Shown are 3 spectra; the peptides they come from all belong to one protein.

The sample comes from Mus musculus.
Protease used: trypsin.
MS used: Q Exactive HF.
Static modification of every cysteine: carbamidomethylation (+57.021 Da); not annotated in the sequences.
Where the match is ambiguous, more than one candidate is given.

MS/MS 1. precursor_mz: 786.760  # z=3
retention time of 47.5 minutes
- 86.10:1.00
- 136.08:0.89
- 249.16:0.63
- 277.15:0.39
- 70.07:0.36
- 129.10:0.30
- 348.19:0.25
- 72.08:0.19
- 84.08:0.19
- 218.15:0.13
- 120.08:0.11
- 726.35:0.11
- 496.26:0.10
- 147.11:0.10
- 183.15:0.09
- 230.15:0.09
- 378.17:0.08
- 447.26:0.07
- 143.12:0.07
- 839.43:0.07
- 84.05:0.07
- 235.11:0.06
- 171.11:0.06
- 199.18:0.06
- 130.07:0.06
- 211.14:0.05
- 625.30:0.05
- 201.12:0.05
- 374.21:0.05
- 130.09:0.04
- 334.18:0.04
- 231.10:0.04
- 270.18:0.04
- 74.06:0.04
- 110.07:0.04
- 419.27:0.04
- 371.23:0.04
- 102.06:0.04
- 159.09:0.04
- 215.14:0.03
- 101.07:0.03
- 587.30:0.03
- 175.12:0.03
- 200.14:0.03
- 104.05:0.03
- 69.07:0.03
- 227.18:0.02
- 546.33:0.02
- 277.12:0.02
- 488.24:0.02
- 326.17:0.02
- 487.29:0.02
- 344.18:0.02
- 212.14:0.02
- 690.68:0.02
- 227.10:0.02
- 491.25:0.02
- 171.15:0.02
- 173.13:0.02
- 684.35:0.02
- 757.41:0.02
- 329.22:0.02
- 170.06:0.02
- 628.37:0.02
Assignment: LYAVVTKEEPIYIITEFMAK
Confidence in the match: 0.99
Annotation: imm. P 70.07, imm. V 72.08, y1^2 74.06, imm. E-H2O 84.05, imm. K-NH3 84.08, imm. L/I 86.10, imm. E 102.06, imm. M 104.05, imm. F 120.08, y1-H2O 129.10, y1-NH3 130.09, imm. Y 136.08, internal AV-CO 143.12, y1 147.11, internal AV 171.11, internal PI-CO 183.15, internal II-CO 199.18, y2-H2O 200.14, y2-NH3 201.12, internal PI 211.14, internal TK-H2O 212.14, internal IT 215.14, y2 218.15, internal EP 227.10, internal II 227.18, internal TK 230.15, internal TE 231.10, internal YA 235.11, a2 249.16, internal AVV 270.18, internal EF 277.12, b2 277.15, internal ITE-H2O 326.17, internal VTK 329.22, internal YAV 334.18, internal ITE 344.18, b3 348.19, internal AVVT 371.23, internal PIY 374.21, internal TEF 378.17, a4 419.27, b4 447.26, internal PIYI 487.29, internal TKEE 488.24, internal ITEF 491.25, y4 496.26, b5 546.33, y5 625.30, y6 726.35, y7 839.43

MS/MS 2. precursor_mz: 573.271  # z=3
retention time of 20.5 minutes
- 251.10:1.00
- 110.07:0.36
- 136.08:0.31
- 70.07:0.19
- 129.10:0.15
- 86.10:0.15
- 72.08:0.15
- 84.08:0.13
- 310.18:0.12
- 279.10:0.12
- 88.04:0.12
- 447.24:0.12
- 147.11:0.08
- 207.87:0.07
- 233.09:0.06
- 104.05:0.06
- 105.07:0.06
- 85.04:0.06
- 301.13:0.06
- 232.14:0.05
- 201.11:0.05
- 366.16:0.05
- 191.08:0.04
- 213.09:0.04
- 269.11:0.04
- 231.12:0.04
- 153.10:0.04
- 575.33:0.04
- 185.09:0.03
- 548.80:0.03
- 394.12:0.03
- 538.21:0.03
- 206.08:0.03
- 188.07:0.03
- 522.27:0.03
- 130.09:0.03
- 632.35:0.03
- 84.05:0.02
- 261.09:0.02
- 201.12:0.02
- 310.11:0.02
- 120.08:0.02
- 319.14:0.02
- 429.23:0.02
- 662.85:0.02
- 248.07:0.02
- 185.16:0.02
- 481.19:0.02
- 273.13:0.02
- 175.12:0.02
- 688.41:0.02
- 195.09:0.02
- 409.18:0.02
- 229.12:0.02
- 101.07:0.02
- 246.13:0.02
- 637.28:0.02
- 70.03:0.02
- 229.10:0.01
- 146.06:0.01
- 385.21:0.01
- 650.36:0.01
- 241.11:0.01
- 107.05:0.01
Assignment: DYDPMHGDVIKHYK
Confidence in the match: 0.99
Annotation: imm. P 70.07, imm. V 72.08, imm. K-NH3 84.08, imm. L/I 86.10, a1 88.04, imm. M 104.05, imm. H 110.07, y1-H2O 129.10, y1-NH3 130.09, imm. Y 136.08, y1 147.11, internal DP-CO 185.09, internal HG 195.09, internal PM-CO 201.11, internal DP 213.09, internal PM 229.10, internal MH-CO 241.11, a2 251.10, b2-H2O 261.09, internal MH 269.11, internal HY-CO 273.13, b2 279.10, internal HY 301.13, internal HGD 310.11, y2 310.18, internal PMH 366.16, internal GDVI 385.21, b3 394.12, internal HGDV 409.18, y3-H2O 429.23, y3 447.24, internal DPMH 481.19, internal PMHGD 538.21, y9^2 548.80, y4 575.33, internal PMHGDV 637.28, y11^2 662.85, y5 688.41

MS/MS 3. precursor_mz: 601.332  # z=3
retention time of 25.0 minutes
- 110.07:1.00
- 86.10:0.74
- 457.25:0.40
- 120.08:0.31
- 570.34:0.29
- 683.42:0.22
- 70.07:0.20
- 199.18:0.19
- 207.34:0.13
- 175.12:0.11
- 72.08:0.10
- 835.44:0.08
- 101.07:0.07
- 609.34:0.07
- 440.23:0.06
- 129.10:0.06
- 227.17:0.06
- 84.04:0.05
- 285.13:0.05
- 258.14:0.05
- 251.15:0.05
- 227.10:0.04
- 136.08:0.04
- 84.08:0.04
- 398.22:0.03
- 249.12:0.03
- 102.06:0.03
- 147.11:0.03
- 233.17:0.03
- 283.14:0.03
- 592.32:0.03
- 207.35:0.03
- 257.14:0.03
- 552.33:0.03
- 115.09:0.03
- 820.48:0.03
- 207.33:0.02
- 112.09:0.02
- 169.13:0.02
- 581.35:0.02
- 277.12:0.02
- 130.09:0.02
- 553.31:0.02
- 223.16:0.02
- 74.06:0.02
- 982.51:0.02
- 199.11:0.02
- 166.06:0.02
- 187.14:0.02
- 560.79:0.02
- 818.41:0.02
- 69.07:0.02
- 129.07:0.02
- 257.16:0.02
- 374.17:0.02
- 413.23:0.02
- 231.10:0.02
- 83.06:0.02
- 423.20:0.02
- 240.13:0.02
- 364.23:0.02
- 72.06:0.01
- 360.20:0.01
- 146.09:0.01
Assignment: QQRPVPEFHLLPGQR
Confidence in the match: 0.99
Annotation: imm. P 70.07, imm. V 72.08, imm. E-H2O 84.04, imm. L/I 86.10, a1 101.07, imm. E 102.06, imm. H 110.07, imm. R-NH3 112.09, imm. F 120.08, y1 175.12, internal PE-CO 199.11, internal LL-CO 199.18, internal HL-CO 223.16, internal PE 227.10, internal LL 227.17, internal EF-CO 249.12, internal HL 251.15, internal FH-CO 257.14, internal EF 277.12, internal PGQ 283.14, internal FH 285.13, y3 360.20, internal HLL 364.23, internal PEF 374.17, internal FHL 398.22, b3 413.23, y4-NH3 440.23, y4 457.25, y5-NH3 553.31, y5 570.34, a5 581.35, b5-NH3 592.32, b5 609.34, y6 683.42, b7-NH3 818.41, y7 820.48, b7 835.44, b8 982.51

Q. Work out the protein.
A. Tyrosine-protein kinase Lyn (Lyn, P25911).

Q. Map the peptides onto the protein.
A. QQRPVPEFHLLPGQR (41-55), DYDPMHGDVIKHYK (171-184), LYAVVTKEEPIYIITEFMAK (305-324).

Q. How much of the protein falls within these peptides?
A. They cover 10% of the protein, 49 of its 512 residues.